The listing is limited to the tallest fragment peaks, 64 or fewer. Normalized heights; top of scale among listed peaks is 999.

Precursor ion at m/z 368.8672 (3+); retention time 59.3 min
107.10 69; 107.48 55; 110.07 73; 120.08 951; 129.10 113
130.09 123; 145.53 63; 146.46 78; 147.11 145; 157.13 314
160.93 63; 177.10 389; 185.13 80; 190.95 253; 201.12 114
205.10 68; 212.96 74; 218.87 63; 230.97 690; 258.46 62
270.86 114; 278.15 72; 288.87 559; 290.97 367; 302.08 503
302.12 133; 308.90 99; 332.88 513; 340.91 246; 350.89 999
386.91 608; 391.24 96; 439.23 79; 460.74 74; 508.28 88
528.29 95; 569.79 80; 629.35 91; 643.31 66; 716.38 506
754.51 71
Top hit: IAGFSTHLMK
Estimated confidence: 99%
Runners-up: -
Modifications: none
Formula: C50H81N13O13S
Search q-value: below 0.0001
Order not shown by the fragments: I1-A2, G3-F4
Matched peaks:
imm. H: 110.07
imm. F: 120.08
y1-H2O: 129.10
y1-NH3: 130.09
y1: 147.11
a2: 157.13
b2: 185.13
y2: 278.15
y3: 391.24
internal STHL: 439.23
y8^2+: 460.74
y4: 528.29
y5: 629.35
y6: 716.38

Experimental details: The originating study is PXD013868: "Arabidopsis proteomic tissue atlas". The biological source of the sample is Arabidopsis thaliana. Experimental condition: strain: Columbia-0; genotype: wild type. Protein cleavage by trypsin. The instrument in this experiment was Q Exactive HF; ions were fragmented by HCD.